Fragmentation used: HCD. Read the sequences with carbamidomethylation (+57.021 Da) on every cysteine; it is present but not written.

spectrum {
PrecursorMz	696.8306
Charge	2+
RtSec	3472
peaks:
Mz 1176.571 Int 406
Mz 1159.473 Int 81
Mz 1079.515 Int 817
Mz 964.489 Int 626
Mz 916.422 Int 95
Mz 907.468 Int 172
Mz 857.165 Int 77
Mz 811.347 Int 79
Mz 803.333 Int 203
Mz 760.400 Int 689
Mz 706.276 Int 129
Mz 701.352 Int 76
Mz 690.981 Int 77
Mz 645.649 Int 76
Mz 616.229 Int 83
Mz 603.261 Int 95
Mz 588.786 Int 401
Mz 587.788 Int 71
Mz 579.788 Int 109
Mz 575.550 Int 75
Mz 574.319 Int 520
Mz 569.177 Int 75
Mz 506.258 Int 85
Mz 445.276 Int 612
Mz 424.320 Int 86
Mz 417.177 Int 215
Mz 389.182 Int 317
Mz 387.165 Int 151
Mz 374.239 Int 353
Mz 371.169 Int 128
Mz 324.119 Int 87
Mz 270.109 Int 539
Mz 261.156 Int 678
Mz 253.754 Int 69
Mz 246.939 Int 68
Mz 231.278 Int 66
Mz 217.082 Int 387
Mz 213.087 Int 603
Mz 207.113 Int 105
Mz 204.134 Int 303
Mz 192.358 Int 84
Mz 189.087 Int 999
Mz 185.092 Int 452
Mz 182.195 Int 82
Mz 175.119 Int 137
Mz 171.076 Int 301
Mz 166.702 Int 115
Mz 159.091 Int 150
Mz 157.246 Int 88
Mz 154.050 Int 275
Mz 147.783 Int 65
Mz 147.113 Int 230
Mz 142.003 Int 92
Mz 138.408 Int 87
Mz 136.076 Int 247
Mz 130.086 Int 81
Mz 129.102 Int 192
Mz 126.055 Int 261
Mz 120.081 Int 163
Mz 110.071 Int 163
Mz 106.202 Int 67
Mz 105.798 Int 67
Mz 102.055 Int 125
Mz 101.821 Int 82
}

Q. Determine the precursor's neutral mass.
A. Result 1391.647 Da; calc: (m/z − 1.00728) × 2.

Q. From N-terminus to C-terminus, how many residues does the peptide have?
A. The peptide is 13 residues long.

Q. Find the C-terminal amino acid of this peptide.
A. Lysine, written K.

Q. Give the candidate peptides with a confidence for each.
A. SEPDGFWEALGGK (99%)

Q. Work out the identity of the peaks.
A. 102.06 imm(E), 120.08 imm(F), 129.10 y1-H2O+, 130.09 y1-NH3+, 147.11 y1+, 159.09 imm(W), 185.09 internal PD-CO, 189.09 a2+, 204.13 y2+, 213.09 internal PD, 217.08 b2+, 261.16 y3+, 270.11 internal PDG, 374.24 y4+, 387.17 internal WEA, 417.18 internal PDGF, 445.28 y5+, 574.32 y6+, 588.79 y11++, 760.40 y7+, 907.47 y8+, 964.49 y9+, 1079.52 y10+, 1176.57 y11+